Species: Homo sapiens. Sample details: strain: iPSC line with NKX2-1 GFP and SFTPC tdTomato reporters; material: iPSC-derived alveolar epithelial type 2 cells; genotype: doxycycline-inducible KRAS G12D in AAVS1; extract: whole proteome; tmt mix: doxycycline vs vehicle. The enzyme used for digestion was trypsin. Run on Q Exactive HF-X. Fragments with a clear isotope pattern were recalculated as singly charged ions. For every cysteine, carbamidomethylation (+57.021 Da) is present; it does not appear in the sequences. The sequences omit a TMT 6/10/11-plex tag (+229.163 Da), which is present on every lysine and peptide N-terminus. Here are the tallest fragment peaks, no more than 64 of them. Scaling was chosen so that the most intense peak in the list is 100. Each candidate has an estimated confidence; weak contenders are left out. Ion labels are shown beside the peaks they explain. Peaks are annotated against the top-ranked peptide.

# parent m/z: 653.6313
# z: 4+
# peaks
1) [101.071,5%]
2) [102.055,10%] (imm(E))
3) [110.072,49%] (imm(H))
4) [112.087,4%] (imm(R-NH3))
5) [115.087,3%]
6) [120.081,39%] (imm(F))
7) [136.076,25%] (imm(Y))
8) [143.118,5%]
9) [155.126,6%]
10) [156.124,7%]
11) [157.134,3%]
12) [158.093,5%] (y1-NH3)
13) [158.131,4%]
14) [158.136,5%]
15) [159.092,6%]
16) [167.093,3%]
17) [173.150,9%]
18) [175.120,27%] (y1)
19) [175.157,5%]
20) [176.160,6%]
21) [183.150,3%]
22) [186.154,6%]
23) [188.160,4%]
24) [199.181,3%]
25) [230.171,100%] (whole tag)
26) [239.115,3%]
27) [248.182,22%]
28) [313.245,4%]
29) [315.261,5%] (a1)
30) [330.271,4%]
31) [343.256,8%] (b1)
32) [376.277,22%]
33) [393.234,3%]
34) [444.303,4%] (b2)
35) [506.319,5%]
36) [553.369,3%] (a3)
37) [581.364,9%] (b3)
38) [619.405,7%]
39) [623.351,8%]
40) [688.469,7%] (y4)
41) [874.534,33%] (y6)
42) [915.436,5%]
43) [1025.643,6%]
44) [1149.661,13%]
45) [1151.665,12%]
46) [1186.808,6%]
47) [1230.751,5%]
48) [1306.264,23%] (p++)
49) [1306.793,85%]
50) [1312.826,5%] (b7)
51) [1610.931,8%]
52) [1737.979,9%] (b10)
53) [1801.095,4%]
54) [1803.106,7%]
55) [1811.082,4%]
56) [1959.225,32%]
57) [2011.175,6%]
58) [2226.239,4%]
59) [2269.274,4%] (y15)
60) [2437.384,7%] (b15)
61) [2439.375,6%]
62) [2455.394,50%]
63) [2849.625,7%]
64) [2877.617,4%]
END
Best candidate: LTHLFKNYFDGEGKVR
Conf.: 90%
Elemental formula: C113[13C]12H194N27[15N]3O30; Mass error: +2.7 ppm; Intensity explained: 47%; Bonds covered: 7 of 15; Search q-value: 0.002; Species: Homo sapiens; Precursor neutral mass: 2610.496 Da